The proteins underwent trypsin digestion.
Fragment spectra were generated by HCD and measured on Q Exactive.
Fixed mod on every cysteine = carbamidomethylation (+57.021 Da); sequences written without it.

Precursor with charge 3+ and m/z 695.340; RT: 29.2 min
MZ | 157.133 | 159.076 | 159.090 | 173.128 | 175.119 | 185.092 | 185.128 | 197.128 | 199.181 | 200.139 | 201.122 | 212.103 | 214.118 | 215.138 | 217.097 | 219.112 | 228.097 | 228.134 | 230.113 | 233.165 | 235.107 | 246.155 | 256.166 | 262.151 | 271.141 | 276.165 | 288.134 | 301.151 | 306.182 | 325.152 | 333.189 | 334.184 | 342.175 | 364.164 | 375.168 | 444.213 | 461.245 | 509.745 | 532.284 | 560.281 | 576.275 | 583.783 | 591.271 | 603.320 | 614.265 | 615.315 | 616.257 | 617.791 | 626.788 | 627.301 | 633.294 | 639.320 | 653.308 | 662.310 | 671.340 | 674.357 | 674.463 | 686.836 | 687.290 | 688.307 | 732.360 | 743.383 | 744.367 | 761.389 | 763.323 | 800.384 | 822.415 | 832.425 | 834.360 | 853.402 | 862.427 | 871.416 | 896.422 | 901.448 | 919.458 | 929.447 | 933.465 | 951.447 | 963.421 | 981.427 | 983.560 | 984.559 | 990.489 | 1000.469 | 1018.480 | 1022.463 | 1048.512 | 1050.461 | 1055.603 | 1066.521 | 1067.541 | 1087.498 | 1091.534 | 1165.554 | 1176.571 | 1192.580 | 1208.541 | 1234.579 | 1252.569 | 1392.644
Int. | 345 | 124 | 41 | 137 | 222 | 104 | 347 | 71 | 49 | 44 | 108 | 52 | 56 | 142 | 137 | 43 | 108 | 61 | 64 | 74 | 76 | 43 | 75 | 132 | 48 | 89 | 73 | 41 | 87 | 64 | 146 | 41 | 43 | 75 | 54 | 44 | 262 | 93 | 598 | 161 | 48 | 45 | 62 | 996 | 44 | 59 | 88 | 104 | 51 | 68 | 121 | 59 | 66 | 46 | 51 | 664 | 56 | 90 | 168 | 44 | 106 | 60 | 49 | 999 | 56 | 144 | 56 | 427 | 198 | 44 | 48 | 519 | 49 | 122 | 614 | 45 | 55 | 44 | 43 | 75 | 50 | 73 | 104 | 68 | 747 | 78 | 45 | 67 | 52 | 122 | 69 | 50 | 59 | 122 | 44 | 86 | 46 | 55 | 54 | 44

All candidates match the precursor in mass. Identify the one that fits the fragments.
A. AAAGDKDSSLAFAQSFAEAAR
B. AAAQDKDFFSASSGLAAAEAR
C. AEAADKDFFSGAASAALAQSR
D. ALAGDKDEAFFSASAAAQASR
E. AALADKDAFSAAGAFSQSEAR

It is D, ALAGDKDEAFFSASAAAQASR. Counting the matched b and y ions gives 4 for A, 4 for B, 4 for C, 22 for D and 5 for E.

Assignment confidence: almost certain
Interpreted peaks: 157.133 (a2) | 159.076 (int(SA)) | 175.119 (y1) | 185.128 (b2) | 212.103 (int(ASA-H2O)) | 214.118 (int(AAA)) | 217.097 (int(FS-H2O)) | 219.112 (int(AF)) | 230.113 (int(ASA)) | 235.107 (int(FS)) | 256.166 (b3) | 262.151 (y2) | 271.141 (int(AAQ)) | 301.151 (int(GDK)) | 333.189 (y3) | 342.175 (int(AAAQ)) | 444.213 (y4-NH3) | 461.245 (y4) | 509.745 (b10²⁺) | 532.284 (y5) | 603.320 (y6) | 617.791 (b12-H2O²⁺) | 626.788 (b12²⁺) | 653.308 (b13-H2O²⁺) | 662.310 (b13²⁺) | 671.340 (b7) | 674.357 (y7) | 743.383 (y8-H2O) | 744.367 (y8-NH3) | 761.389 (y8) | 800.384 (b8) | 832.425 (y9) | 853.402 (b9-H2O) | 871.416 (b9) | 901.448 (y10-H2O) | 919.458 (y10) | 990.489 (a10) | 1000.469 (b10-H2O) | 1018.480 (b10) | 1048.512 (y11-H2O) | 1066.521 (y11) | 1165.554 (b11) | 1234.579 (b12-H2O) | 1252.569 (b12) | 1392.644 (b14-H2O)